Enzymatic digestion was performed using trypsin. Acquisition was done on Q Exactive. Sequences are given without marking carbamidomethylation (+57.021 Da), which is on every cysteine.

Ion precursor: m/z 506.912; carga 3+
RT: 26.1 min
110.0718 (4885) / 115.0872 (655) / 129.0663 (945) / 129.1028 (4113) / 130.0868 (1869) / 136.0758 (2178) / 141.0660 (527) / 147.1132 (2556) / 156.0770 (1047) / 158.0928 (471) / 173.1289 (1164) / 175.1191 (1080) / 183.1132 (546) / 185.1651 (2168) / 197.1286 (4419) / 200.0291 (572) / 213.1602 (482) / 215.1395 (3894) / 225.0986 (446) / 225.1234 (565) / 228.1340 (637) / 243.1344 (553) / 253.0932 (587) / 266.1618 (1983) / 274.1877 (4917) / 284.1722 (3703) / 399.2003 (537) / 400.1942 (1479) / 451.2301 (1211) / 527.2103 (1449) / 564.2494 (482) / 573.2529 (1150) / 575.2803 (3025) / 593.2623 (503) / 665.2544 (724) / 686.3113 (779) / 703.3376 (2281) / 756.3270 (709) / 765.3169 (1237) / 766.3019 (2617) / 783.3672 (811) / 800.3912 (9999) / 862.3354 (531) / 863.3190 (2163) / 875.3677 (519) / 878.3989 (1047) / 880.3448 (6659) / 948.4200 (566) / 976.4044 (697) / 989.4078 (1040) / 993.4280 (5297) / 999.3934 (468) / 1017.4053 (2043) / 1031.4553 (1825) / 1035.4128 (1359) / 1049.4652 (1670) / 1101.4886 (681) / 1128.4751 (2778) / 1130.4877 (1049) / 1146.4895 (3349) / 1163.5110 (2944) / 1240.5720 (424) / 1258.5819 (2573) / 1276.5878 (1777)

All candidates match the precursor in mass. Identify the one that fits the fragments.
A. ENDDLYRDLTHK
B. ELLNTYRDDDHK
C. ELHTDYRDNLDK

Best fit: B
Matched ions (b and y): 2 for A, 8 for B and 3 for C.

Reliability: very strong, 99%
Interpreted peaks:
- H immonium, 110.0718
- y1-H2O, 129.1028
- y1-NH3, 130.0868
- Y immonium, 136.0758
- y1, 147.1132
- a2, 215.1395
- b2-H2O, 225.1234
- b2, 243.1344
- y2-H2O, 266.1618
- y2, 284.1722
- y3, 399.2003
- y9-H2O++, 573.2529
- y7, 948.4200
- y8-H2O, 1031.4553
- y8, 1049.4652
- y9-NH3, 1146.4895
- y9, 1163.5110
- y10-H2O, 1258.5819
- y10, 1276.5878